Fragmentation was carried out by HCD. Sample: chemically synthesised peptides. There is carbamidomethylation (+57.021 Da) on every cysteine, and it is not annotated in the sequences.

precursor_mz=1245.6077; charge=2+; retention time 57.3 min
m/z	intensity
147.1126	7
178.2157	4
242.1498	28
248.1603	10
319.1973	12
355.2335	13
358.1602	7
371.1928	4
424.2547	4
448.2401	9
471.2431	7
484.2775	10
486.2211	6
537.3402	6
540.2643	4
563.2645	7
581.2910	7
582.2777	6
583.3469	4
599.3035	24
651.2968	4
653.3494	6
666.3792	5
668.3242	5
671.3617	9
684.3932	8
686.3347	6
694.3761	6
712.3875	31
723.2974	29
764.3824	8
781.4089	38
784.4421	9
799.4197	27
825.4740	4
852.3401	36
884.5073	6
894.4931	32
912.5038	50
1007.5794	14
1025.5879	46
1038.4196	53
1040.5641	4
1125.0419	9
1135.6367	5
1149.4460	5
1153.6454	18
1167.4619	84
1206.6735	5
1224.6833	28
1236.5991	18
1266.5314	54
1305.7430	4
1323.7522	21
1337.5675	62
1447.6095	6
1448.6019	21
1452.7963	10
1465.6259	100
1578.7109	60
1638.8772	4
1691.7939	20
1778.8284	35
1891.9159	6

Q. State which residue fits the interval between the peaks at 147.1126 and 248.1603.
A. The spacing comes out at 101.0477. That corresponds to threonine (T), residue mass 101.0477.

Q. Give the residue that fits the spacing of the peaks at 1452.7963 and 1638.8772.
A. Measured gap 186.0809 versus residue mass 186.0793: a match to tryptophan (W).

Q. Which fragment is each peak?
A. 1465.6259 -> y12, 1167.4619 -> y9, 1337.5675 -> y11, 1578.7109 -> y13, 1266.5314 -> y10, 1038.4196 -> y8, 912.5038 -> b8, 1025.5879 -> b9, 781.4089 -> b7-H2O, 852.3401 -> y7, 1778.8284 -> y15, 894.4931 -> b8-H2O, 712.3875 -> b6, 723.2974 -> y6, 242.1498 -> b2, 1224.6833 -> b11, 799.4197 -> b7, 599.3035 -> b5, 1448.6019 -> y12-NH3, 1323.7522 -> b12, 1691.7939 -> y14, 1153.6454 -> b10, 1236.5991 -> parent-H2O++, 1007.5794 -> b9-H2O, 355.2335 -> b3, 319.1973 -> y3, 248.1603 -> y2, 1452.7963 -> b13, 484.2775 -> b4, 448.2401 -> y4, 1125.0419 -> y19++, 684.3932 -> a6, 563.2645 -> y5, 581.2910 -> b5-H2O, 358.1602 -> internal LED, 147.1126 -> y1, 471.2431 -> internal LEDL, 1447.6095 -> y12-H2O, 694.3761 -> b6-H2O, 486.2211 -> internal QLED, 1891.9159 -> y16, 582.2777 -> b5-NH3, 884.5073 -> a8, 1206.6735 -> b11-H2O, 1149.4460 -> y9-H2O, 1135.6367 -> b10-H2O, 1305.7430 -> b12-H2O, 371.1928 -> internal QLE, 1638.8772 -> b14

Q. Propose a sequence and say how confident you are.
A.
  LQLEDLSLIQAVEWECDEATK (very high, 99%)

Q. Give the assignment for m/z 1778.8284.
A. m/z: 1778.8284 | Ion: y15 | Description: the last 15 residues (SLIQAVEWECDEATK), charge 1+

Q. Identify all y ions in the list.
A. y1, y2, y3, y4, y5, y6, y7, y8, y9, y10, y11, y12, y13, y14, y15, y16 and y19.